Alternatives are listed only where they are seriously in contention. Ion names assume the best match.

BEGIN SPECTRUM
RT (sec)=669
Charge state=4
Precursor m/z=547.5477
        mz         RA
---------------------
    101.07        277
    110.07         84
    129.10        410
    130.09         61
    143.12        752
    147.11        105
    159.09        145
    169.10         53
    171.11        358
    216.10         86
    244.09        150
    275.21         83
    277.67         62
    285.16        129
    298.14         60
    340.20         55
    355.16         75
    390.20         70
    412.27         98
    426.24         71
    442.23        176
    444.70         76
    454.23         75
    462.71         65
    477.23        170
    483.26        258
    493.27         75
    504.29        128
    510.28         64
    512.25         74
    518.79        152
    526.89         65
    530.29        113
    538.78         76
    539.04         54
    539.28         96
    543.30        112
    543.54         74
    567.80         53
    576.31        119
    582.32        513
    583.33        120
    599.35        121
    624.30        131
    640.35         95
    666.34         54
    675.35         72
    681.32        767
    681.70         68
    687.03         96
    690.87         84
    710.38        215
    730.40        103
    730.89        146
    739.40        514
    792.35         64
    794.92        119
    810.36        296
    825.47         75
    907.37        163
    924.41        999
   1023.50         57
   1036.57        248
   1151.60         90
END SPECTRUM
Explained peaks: Imm-Q 101.07, Imm-H 110.07, y1-H2O 129.10, y1-NH3 130.09, y1 147.11, Imm-W 159.09, y2 275.21, PAE internal 298.14, PAEG internal 355.16, y3 412.27, b4 426.24, PTKD internal 442.23, b5 483.26, y13+++ 493.27, b10-NH3++ 510.28, b10++ 518.79, PTKDP internal 539.28, p-NH3++++ 543.30, b11-NH3++ 567.80, b11++ 576.31, b6 582.32, y11++ 640.35, y19+++ 687.03, y12++ 690.87, b7 710.38, y13-H2O++ 730.40, y13-NH3++ 730.89, y13++ 739.40, y14-NH3++ 794.92, y7 825.47, b10 1036.57, b11 1151.60
Top candidate: KPAEGVQPTKDPNGWGLHKK
Estimated confidence: near certain
Chemical formula: C98H155N29O28 | Calculated mass: 2186.1596 Da | Share of listed intensity explained: 47% | Protein match: Peptidase M60 domain-containing protein (Amuc_0627, B2UPI7) | Protein positions: 135-154 | Precursor neutral mass: 2186.162 Da
Looks chimeric with: AVNEGFSGGEK (2+, m/z 547.76): b2 171.11, b3 285.16, y4 390.20, y5 477.23, y6 624.30, y7 681.32, y8 810.36, y9 924.41

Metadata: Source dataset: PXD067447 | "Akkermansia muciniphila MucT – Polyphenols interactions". The sample originates from Akkermansia muciniphila ATCC BAA-835. Enzymatic digestion was performed using trypsin. MS instrument: Orbitrap Exploris 480 | fragmentation: HCD.